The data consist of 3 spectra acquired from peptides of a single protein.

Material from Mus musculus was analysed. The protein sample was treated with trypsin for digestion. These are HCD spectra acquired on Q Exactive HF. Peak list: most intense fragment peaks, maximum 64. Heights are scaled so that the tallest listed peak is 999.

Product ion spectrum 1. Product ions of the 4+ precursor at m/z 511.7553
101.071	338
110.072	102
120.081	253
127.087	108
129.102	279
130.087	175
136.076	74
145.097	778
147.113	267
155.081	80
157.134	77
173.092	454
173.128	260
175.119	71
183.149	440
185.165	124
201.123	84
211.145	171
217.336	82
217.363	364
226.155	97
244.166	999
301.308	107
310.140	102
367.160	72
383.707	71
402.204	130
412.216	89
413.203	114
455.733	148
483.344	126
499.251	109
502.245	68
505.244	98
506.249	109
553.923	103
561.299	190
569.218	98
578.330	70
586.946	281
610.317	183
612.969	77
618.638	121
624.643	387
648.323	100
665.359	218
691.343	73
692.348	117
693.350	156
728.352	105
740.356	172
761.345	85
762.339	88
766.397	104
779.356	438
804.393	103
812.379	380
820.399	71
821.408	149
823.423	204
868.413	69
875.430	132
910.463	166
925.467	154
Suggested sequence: TALVERDDFSSGTSSRSTK, firm, 99%
Assignments:
101.071	338	?
110.072	102	?
120.081	253	imm(F)
127.087	108	?
129.102	279	y1-H2O
130.087	175	y1-NH3
136.076	74	?
145.097	778	a2
147.113	267	y1
155.081	80	b2-H2O
157.134	77	?
173.092	454	b2
173.128	260	?
175.119	71	?
183.149	440	?
185.165	124	?
201.123	84	?
211.145	171	?
217.336	82	?
217.363	364	?
226.155	97	?
244.166	999	?
301.308	107	?
310.140	102	?
367.160	72	?
383.707	71	y7^2
402.204	130	?
412.216	89	y8^2
413.203	114	?
455.733	148	y9^2
483.344	126	?
499.251	109	y10^2
502.245	68	?
505.244	98	?
506.249	109	?
553.923	103	y15^3
561.299	190	y5-NH3
569.218	98	?
578.330	70	y5
586.946	281	y16^3
610.317	183	?
612.969	77	?
618.638	121	?
624.643	387	y17^3
648.323	100	y18^3
665.359	218	y6
691.343	73	?
692.348	117	?
693.350	156	?
728.352	105	?
740.356	172	?
761.345	85	?
762.339	88	?
766.397	104	y7
779.356	438	?
804.393	103	?
812.379	380	?
820.399	71	?
821.408	149	?
823.423	204	y8
868.413	69	?
875.430	132	?
910.463	166	y9
925.467	154	?

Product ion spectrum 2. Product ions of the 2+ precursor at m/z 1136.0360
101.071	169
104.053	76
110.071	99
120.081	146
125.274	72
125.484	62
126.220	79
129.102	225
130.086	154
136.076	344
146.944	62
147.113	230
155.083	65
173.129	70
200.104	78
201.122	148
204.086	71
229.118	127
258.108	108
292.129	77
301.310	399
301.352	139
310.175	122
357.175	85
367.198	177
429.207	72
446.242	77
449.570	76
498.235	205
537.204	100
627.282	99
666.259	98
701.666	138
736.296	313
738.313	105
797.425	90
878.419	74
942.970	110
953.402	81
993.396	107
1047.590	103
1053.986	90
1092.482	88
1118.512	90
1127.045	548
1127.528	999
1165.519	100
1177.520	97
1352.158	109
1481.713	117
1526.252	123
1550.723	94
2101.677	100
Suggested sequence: QEELETATRFLYYEMGYK, firm, 99%
Assignments:
101.071	169	a1
104.053	76	imm(M)
110.071	99	?
120.081	146	imm(F)
125.274	72	?
125.484	62	?
126.220	79	?
129.102	225	y1-H2O
130.086	154	y1-NH3
136.076	344	imm(Y)
146.944	62	?
147.113	230	y1
155.083	65	?
173.129	70	?
200.104	78	?
201.122	148	?
204.086	71	?
229.118	127	?
258.108	108	b2
292.129	77	?
301.310	399	?
301.352	139	?
310.175	122	y2
357.175	85	?
367.198	177	y3
429.207	72	?
446.242	77	?
449.570	76	?
498.235	205	y4
537.204	100	?
627.282	99	y5
666.259	98	?
701.666	138	?
736.296	313	?
738.313	105	?
797.425	90	?
878.419	74	b14-H2O^2
942.970	110	y15^2
953.402	81	y7
993.396	107	?
1047.590	103	?
1053.986	90	b17-H2O^2
1092.482	88	?
1118.512	90	?
1127.045	548	p-H2O^2
1127.528	999	p-NH3^2
1165.519	100	?
1177.520	97	?
1352.158	109	?
1481.713	117	b12
1526.252	123	?
1550.723	94	?
2101.677	100	?

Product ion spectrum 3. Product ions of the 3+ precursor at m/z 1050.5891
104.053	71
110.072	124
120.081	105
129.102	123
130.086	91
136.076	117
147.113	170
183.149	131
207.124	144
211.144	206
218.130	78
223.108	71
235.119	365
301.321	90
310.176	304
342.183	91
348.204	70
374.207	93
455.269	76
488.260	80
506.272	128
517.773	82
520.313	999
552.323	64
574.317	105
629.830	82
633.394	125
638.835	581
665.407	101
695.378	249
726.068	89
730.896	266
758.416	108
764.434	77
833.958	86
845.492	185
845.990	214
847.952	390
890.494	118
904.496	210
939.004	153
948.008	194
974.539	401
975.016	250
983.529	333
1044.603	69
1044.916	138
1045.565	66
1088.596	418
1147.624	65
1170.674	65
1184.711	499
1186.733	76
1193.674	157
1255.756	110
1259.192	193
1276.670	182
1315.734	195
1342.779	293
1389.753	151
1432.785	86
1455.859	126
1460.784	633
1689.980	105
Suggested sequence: EALHERANLLEIAPHLSAPLPIMLPLYK, firm, 99%
Assignments:
104.053	71	imm(M)
110.072	124	imm(H)
120.081	105	?
129.102	123	y1-H2O
130.086	91	y1-NH3
136.076	117	imm(Y)
147.113	170	y1
183.149	131	internal PL-CO
207.124	144	internal PH-CO
211.144	206	internal PL
218.130	78	?
223.108	71	?
235.119	365	internal PH
301.321	90	?
310.176	304	y2
342.183	91	internal PIM
348.204	70	internal PHL
374.207	93	y6-NH3^2
455.269	76	internal LPIM
488.260	80	?
506.272	128	internal PHLSA
517.773	82	b9^2
520.313	999	y4
552.323	64	internal PLPIM
574.317	105	b10^2
629.830	82	b11-H2O^2
633.394	125	y5
638.835	581	b11^2
665.407	101	internal PLPIML
695.378	249	b12^2
726.068	89	?
730.896	266	b13^2
758.416	108	?
764.434	77	y6
833.958	86	?
845.492	185	y15^2
845.990	214	y15^2+i
847.952	390	b15^2
890.494	118	?
904.496	210	b16^2
939.004	153	b17-H2O^2
948.008	194	b17^2
974.539	401	?
975.016	250	b18-NH3^2
983.529	333	b18^2
1044.603	69	?
1044.916	138	p-NH3^3
1045.565	66	?
1088.596	418	b20^2
1147.624	65	b10
1170.674	65	?
1184.711	499	y10
1186.733	76	?
1193.674	157	b22^2
1255.756	110	y11
1259.192	193	b23^2
1276.670	182	b11
1315.734	195	b24^2
1342.779	293	y12
1389.753	151	b12
1432.785	86	a13
1455.859	126	y13
1460.784	633	b13
1689.980	105	y15

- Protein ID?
  Glycerol-3-phosphate dehydrogenase, mitochondrial (Gpd2, Q64521).

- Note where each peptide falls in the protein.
  TALVERDDFSSGTSSRSTK (95-113), EALHERANLLEIAPHLSAPLPIMLPLYK (139-166), QEELETATRFLYYEMGYK (589-606).

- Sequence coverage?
  65 of the 727 residues, or 9%.